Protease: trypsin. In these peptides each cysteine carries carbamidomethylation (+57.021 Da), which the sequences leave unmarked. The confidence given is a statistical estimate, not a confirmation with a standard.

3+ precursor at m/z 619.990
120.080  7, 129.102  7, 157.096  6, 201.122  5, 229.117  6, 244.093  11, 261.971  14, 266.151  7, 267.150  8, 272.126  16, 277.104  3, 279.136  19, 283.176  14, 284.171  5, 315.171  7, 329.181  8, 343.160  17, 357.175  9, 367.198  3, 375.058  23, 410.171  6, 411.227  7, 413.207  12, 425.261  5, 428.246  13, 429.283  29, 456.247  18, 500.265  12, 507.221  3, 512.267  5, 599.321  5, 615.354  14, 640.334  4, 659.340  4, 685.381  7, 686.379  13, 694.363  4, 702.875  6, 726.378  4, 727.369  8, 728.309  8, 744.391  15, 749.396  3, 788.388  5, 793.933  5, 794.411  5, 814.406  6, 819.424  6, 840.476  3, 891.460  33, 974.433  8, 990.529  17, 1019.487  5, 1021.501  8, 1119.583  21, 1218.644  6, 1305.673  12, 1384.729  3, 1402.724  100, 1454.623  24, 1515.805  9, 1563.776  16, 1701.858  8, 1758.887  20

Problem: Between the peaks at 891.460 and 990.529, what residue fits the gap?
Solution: The spacing of 99.069 matches valine (V), whose residue mass is 99.068.

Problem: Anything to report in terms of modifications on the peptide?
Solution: No modifications to list.

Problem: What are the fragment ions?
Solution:
429.283 → y(4)
615.354 → y(6)
744.391 → y(7)
891.460 → y(8)
990.529 → y(9)
1119.583 → y(10)
1218.644 → y(11)
1305.673 → y(12)
1402.724 → y(13)
1515.805 → y(14)
793.933 → y(15)++
1701.858 → y(16)
1758.887 → y(17)
157.096 → b(2)
272.126 → b(3)
343.160 → b(4)
456.247 → b(5)
640.334 → b(7)
726.378 → y(7)-H2O
727.369 → y(7)-NH3
1384.729 → y(13)-H2O
749.396 → y(14)-H2O++
129.102 → a(2)
244.093 → int. GDA
283.176 → int. PGK
357.175 → int. GDAI
413.207 → int. PSVE
659.340 → int. PSVEVF
120.080 → imm(F)

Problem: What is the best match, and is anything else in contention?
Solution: VGDAIPSVEVFEGEPGKK, probability 99%

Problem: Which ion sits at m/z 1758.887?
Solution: m/z 1758.887 is labelled y(17), which refers to the last 17 residues (GDAIPSVEVFEGEPGKK), charge 1+.

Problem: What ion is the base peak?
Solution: Ion: y(13). m/z: 1402.724. Corresponds to the last 13 residues (PSVEVFEGEPGKK), charge 1+.

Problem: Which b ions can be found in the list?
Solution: b2, b3, b4, b5 and b7.

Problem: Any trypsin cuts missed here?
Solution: Cleavage was missed after K17, for a total of 1.